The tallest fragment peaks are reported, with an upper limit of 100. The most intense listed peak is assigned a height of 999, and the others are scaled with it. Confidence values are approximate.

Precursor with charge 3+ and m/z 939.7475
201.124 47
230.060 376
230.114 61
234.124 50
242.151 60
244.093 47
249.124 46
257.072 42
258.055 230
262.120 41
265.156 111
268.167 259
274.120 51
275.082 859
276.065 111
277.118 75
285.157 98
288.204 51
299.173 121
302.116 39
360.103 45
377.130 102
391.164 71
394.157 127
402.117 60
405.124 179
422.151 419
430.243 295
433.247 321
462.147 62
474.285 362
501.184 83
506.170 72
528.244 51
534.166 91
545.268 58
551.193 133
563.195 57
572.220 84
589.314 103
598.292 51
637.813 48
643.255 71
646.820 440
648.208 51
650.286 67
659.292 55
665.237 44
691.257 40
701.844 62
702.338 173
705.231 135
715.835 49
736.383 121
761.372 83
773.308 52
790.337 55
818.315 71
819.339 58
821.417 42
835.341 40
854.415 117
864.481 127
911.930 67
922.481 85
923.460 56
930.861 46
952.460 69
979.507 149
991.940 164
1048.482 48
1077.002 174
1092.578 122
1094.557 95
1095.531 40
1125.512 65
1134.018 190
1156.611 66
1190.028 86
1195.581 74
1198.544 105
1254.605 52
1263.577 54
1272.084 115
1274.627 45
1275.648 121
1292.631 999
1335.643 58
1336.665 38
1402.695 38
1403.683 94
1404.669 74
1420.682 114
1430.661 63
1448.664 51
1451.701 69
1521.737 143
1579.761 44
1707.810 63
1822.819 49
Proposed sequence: C(cam)NFENGLC(cam)DWTQPTDDKFDWIR
Reliability: almost certain
Mods: carbamidomethylation on C1 and carbamidomethylation on C8
Mass error: +8.8 ppm
Bond coverage: 18 of 21
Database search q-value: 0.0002
Observed mass: 2816.221 Da
Stretches of unproven order: C1-N2, T14-D15, I21-R22
Identified fragments: {"int(TQ)": 230.11, "int(NF-28)": 234.12, "int(EN)": 244.09, "int(FE-28)": 249.12, "b2-18": 257.07, "b2-17": 258.06, "int(NF)": 262.12, "int(DW-28)": 274.12, "b2": 275.08, "int(C(cam)D)": 276.07, "int(FE)": 277.12, "int(NGL)": 285.16, "y2": 288.20, "int(DW)": 302.12, "int(NFE)": 391.16, "a3": 394.16, "b3-17": 405.12, "b3": 422.15, "int(C(cam)DW)": 462.15, "y3": 474.29, "b4-17": 534.17, "b4": 551.19, "int(C(cam)DWT)": 563.20, "y4": 589.31, "y9^2+": 598.29, "y10-18^2+": 637.81, "y10^2+": 646.82, "b5-17": 648.21, "b5": 665.24, "y11-18^2+": 701.84, "y11-17^2+": 702.34, "b6-17": 705.23, "y5": 736.38, "y12^2+": 761.37, "b7-17": 818.32, "b7": 835.34, "y13^2+": 854.42, "y6": 864.48, "y14^2+": 911.93, "y7": 979.51, "y15^2+": 991.94, "y16^2+": 1048.48, "y17^2+": 1077.00, "y18-17^2+": 1125.51, "y18^2+": 1134.02, "y19-17^2+": 1190.03, "y9": 1195.58, "y19^2+": 1198.54, "y20-17^2+": 1263.58, "y20^2+": 1272.08, "y10-18": 1274.63, "y10": 1292.63, "y11-18": 1402.70, "y11-17": 1403.68, "y11": 1420.68, "y12": 1521.74, "y13": 1707.81}

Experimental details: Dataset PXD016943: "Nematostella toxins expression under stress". The biological material was derived from Nematostella vectensis. Conditions of this sample: material: whole polyps (3 females pooled); strain: North Carolina population; treatment: control (20 °C, normal conditions). Proteolysis: trypsin. The mass spectrometer used was Q Exactive, with HCD as the fragmentation method.